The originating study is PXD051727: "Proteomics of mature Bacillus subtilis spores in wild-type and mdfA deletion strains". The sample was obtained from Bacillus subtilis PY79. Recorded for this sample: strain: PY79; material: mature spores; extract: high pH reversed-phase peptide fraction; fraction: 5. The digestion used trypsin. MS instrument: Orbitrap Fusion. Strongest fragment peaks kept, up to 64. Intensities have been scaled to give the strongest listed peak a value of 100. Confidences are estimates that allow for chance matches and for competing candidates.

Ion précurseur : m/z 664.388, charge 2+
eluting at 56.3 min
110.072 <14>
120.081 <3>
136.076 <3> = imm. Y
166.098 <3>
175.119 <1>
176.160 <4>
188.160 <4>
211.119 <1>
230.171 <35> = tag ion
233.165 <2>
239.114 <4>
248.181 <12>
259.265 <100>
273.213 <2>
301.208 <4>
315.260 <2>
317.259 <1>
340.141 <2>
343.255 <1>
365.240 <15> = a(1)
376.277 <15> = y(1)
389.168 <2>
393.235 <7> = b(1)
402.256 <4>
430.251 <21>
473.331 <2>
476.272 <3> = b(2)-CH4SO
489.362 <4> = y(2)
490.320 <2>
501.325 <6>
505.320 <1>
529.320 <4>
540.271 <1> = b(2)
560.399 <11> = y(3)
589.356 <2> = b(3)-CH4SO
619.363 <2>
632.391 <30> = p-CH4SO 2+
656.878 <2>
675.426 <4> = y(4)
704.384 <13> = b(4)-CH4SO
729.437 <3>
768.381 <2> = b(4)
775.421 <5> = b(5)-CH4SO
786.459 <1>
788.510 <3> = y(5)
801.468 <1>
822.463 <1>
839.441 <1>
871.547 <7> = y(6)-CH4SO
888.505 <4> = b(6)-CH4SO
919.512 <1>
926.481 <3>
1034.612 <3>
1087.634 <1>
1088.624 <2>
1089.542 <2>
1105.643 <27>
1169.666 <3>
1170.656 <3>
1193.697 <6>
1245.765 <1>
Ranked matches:
* (+229.16)-YM(+15.99)LDALK(+229.16) (fairly high, 90%)
PTMs: a TMT 6/10/11-plex tag on the N-terminus, oxidation on M2 and a TMT 6/10/11-plex tag on K7
Matched intensity: 38%
Bonds covered: 6 of 6
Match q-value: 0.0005
Source protein: Beta sliding clamp (dnaN, P05649)
Residues: 334-340
Measured neutral mass: 1326.761 Da
Residues the ladder does not order: none